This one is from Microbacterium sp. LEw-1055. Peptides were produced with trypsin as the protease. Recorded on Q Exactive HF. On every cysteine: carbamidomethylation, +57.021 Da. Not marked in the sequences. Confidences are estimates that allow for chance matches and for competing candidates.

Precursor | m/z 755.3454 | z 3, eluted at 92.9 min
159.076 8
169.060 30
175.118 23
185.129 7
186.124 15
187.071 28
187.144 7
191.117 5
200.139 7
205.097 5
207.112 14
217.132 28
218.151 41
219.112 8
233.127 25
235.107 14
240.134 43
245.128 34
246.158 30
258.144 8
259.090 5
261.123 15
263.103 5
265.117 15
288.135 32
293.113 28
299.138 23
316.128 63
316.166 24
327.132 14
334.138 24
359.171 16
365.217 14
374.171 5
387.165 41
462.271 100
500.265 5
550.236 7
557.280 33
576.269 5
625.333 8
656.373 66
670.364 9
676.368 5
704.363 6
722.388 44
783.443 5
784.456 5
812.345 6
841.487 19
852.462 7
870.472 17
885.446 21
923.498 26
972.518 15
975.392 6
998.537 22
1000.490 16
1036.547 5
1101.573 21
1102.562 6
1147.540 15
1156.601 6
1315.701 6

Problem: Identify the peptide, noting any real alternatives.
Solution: EGFAYYEEKFDYPYPFAK (0.99)

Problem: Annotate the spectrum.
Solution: {"462.271": "y4", "316.128": "b3-H2O", "722.388": "y6", "218.151": "y2", "387.165": "b4-H2O", "169.060": "b2-H2O", "187.071": "b2", "316.166": "internal PFA", "334.138": "b3", "885.446": "y7", "1000.490": "y8", "1147.540": "y9", "365.217": "y3", "159.076": "a2", "625.333": "y5", "200.139": "y2-H2O", "550.236": "b5-H2O"}
Probably mixed in: VRPEQLEALASAGASLLGTSHR (3+), giving y1 175.118, y5 557.280, y6 670.364, y7 783.443, y8 870.472, b8 923.498, y10 998.537, y12 1156.601